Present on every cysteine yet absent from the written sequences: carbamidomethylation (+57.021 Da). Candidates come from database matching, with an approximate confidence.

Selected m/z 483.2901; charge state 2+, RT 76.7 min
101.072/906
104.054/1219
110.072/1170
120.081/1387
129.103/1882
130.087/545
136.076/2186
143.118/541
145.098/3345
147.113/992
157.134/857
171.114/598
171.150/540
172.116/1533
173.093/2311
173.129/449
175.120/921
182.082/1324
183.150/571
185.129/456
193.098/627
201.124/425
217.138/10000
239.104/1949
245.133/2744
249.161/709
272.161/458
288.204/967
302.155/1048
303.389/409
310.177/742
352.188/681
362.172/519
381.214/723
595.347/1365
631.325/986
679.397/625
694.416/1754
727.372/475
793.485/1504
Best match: TAVVTIAYK [0.99]
Calculated monoisotopic mass: 964.5593 Da
Share of listed intensity explained: 34%
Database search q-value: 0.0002
Precursor neutral mass: 964.566 Da
Labelled peaks: y1 = 147.113 | y2 = 310.177 | y3 = 381.214 | y5 = 595.347 | y6 = 694.416 | y7 = 793.485 | b2 = 173.093 | b3 = 272.161 | y1-H2O = 129.103 | y1-NH3 = 130.087 | a2 = 145.098 | Imm-Y = 136.076

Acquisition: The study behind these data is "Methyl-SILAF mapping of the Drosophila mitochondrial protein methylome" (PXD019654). The sample analysed here came from Drosophila melanogaster. The digesting enzyme was trypsin. The fragmentation method was HCD.